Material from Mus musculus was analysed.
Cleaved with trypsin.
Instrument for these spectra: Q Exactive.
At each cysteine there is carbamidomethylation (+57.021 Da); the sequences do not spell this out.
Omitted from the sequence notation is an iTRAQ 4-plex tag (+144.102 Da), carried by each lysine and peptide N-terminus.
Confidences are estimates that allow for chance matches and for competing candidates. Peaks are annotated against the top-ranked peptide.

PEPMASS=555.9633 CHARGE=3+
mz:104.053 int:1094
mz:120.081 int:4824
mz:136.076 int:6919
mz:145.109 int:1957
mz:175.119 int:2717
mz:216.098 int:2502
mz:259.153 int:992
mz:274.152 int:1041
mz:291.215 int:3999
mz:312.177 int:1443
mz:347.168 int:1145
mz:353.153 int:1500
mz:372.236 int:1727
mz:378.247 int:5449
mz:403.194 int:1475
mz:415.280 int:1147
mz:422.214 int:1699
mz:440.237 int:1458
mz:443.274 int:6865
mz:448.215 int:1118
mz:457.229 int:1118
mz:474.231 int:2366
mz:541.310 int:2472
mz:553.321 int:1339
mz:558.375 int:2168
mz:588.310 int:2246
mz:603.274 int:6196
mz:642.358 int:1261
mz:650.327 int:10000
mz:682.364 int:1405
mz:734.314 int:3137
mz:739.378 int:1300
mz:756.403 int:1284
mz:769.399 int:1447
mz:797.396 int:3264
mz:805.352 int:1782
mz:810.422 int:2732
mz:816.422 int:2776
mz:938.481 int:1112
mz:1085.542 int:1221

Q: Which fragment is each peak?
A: [(291.22, "y1"), (378.25, "y2"), (541.31, "y3"), (642.36, "y4"), (756.40, "y5"), (259.15, "b1"), (422.21, "b2"), (650.33, "b4"), (797.40, "b5"), (739.38, "y5-17"), (769.40, "a5"), (216.10, "int(NT)"), (120.08, "F immonium"), (136.08, "Y immonium"), (145.11, "intact tag")]

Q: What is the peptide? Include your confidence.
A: NYLDFINTYSK
Conf.: 99%
Not ruled out: none close